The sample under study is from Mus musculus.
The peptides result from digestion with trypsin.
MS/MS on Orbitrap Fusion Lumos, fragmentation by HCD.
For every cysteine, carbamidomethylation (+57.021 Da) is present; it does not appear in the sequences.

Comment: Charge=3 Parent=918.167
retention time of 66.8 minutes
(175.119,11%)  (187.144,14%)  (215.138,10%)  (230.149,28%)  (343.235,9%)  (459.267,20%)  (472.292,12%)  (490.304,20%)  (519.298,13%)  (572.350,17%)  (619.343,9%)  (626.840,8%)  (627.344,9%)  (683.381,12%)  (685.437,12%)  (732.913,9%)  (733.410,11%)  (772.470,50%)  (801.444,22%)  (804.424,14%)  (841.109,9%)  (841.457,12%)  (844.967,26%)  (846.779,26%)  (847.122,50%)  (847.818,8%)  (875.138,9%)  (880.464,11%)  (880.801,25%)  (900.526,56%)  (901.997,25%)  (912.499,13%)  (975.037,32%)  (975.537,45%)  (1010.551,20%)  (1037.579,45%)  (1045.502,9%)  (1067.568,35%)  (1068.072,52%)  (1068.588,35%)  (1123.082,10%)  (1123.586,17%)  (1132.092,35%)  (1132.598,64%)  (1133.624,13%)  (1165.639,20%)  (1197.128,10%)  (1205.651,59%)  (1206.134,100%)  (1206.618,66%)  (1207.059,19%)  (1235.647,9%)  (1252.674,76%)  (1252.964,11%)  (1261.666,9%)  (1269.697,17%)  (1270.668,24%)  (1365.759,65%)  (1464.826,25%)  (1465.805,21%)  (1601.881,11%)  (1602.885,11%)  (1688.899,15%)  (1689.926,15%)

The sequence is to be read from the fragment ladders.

The precursor m/z of 918.167 at charge 3+ translates to a neutral mass of 2751.479 Da.

Start at 19.018 (water plus a proton) and follow the y series from the C-terminus:
y1 175.119: +156.101 = R
y ion 459.267: +284.148 = a gap that may be Q + R (this step gives no order)
y ion 572.350: +113.083 = L/I
y ion 685.437: +113.087 = L/I
y ion 772.470: +87.033 = S
y ion 900.526: +128.056 = Q
y ion 1037.579: +137.053 = H
y ion 1165.639: +128.060 = Q
y ion 1252.674: +87.035 = S
y ion 1365.759: +113.085 = L/I
y ion 1464.826: +99.067 = V
y ion 1601.881: +137.055 = H
y ion 1688.899: +87.018 = S
Beyond the last y ion, up to the whole peptide (MH+): 1063.59 = a gap that this step does not resolve

Start at 1.007 (a proton) and follow the b series from the N-terminus:
b2 215.138: +214.131 = a gap that may be L/I + T (this step gives no order)
b3 343.235: +128.097 = K
b4 490.304: +147.069 = F
b5 619.343: +129.039 = E
b7 804.424: +185.081 = a gap that may be A + N, or G + Q (this step gives no order)

Across the two ladders, b 804.424 to the complement of y 1688.899: 260.17 = a gap that may be F + L/I (this step gives no order)

Together the steps give [gap 214.131]KFE[gap 185.081][gap 260.17]SHVLSQHQSLL[gap 284.148]R, with each open stretch written as its mass. Mass does not tell L from I, so L stands for either.

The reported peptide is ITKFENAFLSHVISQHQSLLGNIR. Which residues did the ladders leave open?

214.131: IT, 214.132 by calculation
185.081: NA, 185.080 by calculation
260.17: FL, 260.152 by calculation
284.148: GNI, 284.148 by calculation
Whole peptide: calculated 2751.482 Da, measured 2751.479.

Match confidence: 99%
Annotation: y1 +R 175.12 | y4 +GNI 459.27 | y5 +L 572.35 | y6 +L 685.44 | y7 +S 772.47 | y8 +Q 900.53 | y9 +H 1037.58 | y9^2 519.30 | y10 +Q 1165.64 | y11 +S 1252.67 | y11^2 626.84 | y12 +I 1365.76 | y12^2 683.38 | y13 +V 1464.83 | y13^2 732.91 | y14 +H 1601.88 | y14^2 801.44 | y15 +S 1688.90 | y15^2 844.97 | y17^2 +FL 975.04 | y18^2 +A 1010.55 | y19^2 +N 1067.57 | y20^2 +E 1132.09 | b2 +IT 215.14 | b3 +K 343.24 | b4 +F 490.30 | b5 +E 619.34 | b7 +NA 804.42 | y11-NH3 1235.65 | y20-H2O^2 1123.08 | y20-NH3^2 1123.59 | y21-NH3^2 1197.13 | b4-H2O 472.29 | b11-H2O 1270.67 | a2 187.14 | p-NH3^3 912.50 | internal TK 230.15 | y11^2 13C 627.34 | y13^2 13C 733.41 | y17^2 13C 975.54 | y19^2 13C 1068.07 | y20^2 13C 1132.60 | y14 13C 1602.89